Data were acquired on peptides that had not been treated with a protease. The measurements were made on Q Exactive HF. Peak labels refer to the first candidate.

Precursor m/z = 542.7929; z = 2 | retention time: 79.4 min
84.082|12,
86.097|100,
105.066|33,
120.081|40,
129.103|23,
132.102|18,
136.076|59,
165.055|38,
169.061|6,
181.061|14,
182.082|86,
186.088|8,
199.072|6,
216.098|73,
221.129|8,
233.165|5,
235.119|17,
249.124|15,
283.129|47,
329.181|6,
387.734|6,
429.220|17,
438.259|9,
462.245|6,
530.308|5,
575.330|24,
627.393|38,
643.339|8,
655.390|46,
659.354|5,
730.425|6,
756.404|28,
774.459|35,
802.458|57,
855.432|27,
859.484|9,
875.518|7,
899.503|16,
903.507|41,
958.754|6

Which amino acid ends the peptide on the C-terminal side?
Y = tyrosine.

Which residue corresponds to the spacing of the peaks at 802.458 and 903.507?
The step is 101.049; threonine (T) has residue mass 101.048 and matches it.

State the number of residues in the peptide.
Peptide length = 9 residues.

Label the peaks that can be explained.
{"y1+": 182.082, "y2+": 283.129, "y7+": 899.503, "b2+": 186.088, "b4+": 429.220, "b6+": 655.390, "b7+": 802.458, "b8+": 903.507, "b2-NH3+": 169.061, "a6+": 627.393, "a7+": 774.459, "a8+": 875.518, "QS internal": 216.098, "FT-CO internal": 221.129, "FT internal": 249.124, "immonium L/I": 86.097, "immonium F": 120.081, "immonium Y": 136.076}

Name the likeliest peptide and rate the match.
GQSRLIFTY 99%

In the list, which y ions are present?
y1, y2 and y7.

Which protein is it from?
Kinesin-like protein KIF20B (KIF20B, Q96Q89), residues 143 to 151.